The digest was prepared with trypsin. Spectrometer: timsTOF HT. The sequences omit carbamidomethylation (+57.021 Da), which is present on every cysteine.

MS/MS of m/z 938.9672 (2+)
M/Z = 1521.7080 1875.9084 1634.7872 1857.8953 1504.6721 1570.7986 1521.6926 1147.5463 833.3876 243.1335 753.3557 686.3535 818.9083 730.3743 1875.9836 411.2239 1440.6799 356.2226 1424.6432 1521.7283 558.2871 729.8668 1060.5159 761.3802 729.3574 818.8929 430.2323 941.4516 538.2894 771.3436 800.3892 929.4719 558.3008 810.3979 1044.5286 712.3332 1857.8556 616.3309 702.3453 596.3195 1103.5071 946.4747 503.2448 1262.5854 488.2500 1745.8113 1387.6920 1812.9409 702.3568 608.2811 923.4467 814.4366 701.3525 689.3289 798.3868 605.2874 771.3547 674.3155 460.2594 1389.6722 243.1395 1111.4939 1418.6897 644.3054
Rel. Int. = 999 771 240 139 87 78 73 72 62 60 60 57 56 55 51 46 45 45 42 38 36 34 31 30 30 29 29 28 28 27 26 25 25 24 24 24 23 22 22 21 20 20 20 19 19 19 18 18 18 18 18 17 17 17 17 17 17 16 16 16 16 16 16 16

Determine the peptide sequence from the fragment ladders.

The neutral mass is 1875.920 Da for the 2+ precursor at m/z 938.9672.

Reading from the C-terminal end, the y series starts at water plus a proton (19.018):
y(n) 411.2239: +392.2061 = an open gap
y(n) 558.2871: +147.0632 = F
y(n) 686.3535: +128.0664 = Q
y(n) 833.3876: +147.0341 = M(+15.99)
y(n) 946.4747: +113.0871 = L/I
y(n) 1060.5159: +114.0412 = N
y(n) 1147.5463: +87.0304 = S
y(n) 1424.6432: +277.0969 = tentatively N + Y, order unknown
y(n) 1521.7080: +97.0648 = P
y(n) 1634.7872: +113.0792 = L/I
MH+ - last y ion: 242.14 = tentatively E + L/I, or K + N, order unknown

Beginning at a proton (1.007), read the b ions from the N-terminus:
b2 243.1335: +242.1262 = tentatively E + L/I, or K + N, order unknown
b3 356.2226: +113.0891 = L/I
b5 616.3309: +260.1083 = tentatively L/I + M(+15.99), or P + Y, order unknown
b6 730.3743: +114.0434 = N
b(n) 1044.5286: +314.1543 = tentatively K + W, or Q + W, order unknown

Between the cleavages of b 616.3309 and y 1424.6432, by the precursor mass: 163.04 = Y

Putting the steps together: [242.1262]LPYNSNLM(+15.99)QF[392.2061]. This is not a full sequence. Mass does not tell L from I, so L stands for either.

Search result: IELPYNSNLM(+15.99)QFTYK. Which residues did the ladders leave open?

242.1262: IE, 242.127 by calculation
392.2061: TYK, 392.206 by calculation
Peptide mass: 1875.908 Da (calculated).

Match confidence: 0.99
Labelled peaks:
411.2239,y_3 +TYK
558.2871,y_4 +F
686.3535,y_5 +Q
833.3876,y_6 +M(+15.99)
946.4747,y_7 +L
1060.5159,y_8 +N
1147.5463,y_9 +S
1424.6432,y_11 +YN
1521.7080,y_12 +P
1634.7872,y_13 +L
243.1335,b_2 +IE
356.2226,b_3 +L
616.3309,b_5 +PY
730.3743,b_6 +N
1044.5286,b_9 +SNL
1504.6721,y_12-NH3
1570.7986,y_13-CH4SO
1745.8113,y_14-H2O
800.3892,b_7-NH3
488.2500,int LPYN
689.3289,int PYNSNL